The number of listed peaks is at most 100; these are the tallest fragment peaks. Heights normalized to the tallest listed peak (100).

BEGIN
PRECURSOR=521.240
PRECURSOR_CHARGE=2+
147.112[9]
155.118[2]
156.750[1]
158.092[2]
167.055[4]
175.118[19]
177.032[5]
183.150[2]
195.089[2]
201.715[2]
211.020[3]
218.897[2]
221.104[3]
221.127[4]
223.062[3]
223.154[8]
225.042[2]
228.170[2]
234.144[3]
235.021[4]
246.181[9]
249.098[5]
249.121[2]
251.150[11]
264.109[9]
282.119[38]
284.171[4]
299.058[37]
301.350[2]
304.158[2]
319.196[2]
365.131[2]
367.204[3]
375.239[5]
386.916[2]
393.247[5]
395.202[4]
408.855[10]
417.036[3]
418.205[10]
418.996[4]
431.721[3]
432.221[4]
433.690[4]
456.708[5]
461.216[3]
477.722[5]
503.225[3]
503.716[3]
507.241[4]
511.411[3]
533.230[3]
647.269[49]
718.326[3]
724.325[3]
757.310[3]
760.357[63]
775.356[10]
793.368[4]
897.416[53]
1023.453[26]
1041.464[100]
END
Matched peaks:
y1	175.118
y2	304.158
y3	418.205
y4	533.230
y5	647.269
y6	760.357
y7	897.416
y8 2+	477.722
b3	282.119
b4	395.202
y1-NH3	158.092
b3-H2O	264.109
p	1041.464
internal GH	195.089
internal HL-CO	223.154
internal HL	251.150
Suggested sequence: SGHLNDNER
Confidence: confident
Other possibilities: none
Mods: none
Formula: C40H64N16O17
Theoretical neutral mass: 1040.4635 Da
Explained intensity: 63%
Backbone bonds with an ion: 8 of 8
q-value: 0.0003
Protein match: Importin-9 (IPO9, Q96P70)
Protein positions: 1025-1033
Neutral mass: 1040.465 Da
Cleavage: one end was not made by the enzyme
Order not fixed by the main ion series: none

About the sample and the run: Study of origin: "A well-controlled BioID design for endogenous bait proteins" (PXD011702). Sampled organism(s): Homo sapiens. Sample details: strain: HCT116; material: cells; treatment: doxorubicin and biotin; dose: doxorubicin 1 µM; biotin 50 µM; time: 24 h; medium: McCoy's 5A with dialyzed FBS; extract: streptavidin enrichment of biotinylated proteins. Enzyme used for proteolysis: trypsin. Which instrument? Q Exactive. Processing: isotope clusters collapsed and converted to charge 1; other peaks left as measured.